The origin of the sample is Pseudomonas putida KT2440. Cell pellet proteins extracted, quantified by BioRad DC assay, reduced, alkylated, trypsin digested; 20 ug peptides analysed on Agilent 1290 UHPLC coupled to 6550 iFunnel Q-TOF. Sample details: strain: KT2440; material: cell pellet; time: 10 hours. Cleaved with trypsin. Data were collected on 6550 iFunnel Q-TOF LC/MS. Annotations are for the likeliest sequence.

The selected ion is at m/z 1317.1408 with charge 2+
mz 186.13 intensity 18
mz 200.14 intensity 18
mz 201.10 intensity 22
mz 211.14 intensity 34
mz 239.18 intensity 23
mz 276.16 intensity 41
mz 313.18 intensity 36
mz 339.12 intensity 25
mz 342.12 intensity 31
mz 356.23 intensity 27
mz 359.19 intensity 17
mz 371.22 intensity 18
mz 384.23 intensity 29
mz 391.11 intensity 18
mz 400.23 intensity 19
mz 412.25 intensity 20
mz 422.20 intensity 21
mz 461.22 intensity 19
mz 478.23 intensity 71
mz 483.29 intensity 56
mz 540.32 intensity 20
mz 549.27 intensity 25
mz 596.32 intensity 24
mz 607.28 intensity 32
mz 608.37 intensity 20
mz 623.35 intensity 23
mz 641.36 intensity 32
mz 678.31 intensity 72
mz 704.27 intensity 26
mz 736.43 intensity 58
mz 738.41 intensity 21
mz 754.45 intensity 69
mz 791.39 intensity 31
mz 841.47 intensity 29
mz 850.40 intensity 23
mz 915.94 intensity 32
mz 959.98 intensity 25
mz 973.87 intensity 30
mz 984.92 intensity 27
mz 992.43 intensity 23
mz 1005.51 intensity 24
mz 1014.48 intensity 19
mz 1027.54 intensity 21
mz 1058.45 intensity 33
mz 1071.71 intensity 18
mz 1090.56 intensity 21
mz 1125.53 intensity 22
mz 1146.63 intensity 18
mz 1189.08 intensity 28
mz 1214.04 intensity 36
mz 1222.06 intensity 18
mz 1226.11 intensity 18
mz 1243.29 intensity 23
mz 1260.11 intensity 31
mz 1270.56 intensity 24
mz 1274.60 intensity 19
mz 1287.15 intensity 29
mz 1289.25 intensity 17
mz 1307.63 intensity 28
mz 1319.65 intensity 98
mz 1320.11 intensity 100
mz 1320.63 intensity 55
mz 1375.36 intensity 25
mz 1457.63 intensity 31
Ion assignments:
mz,ion
276.16,y2
478.23,y4
607.28,y5
678.31,y6
791.39,y7
1090.56,y10
1125.53,y22++
384.23,b4
483.29,b5
540.32,b6
641.36,b7
754.45,b8
841.47,b9
1027.54,b11
623.35,b7-H2O
736.43,b8-H2O
356.23,a4
359.19,int. GTIS
ID: AIAQVGTISAN[Deamidated]SDNSIGEIIAEAMEK
Match probability: 80%
Not ruled out: AIAQVGTISANSDN[Deamidated]SIGEIIAEAMEK [15%]
The peaks do not settle the modification site.
Source protein: Chaperonin GroEL (groEL, Q88N55)
Protein positions: 143-168
Observed mass: 2632.267 Da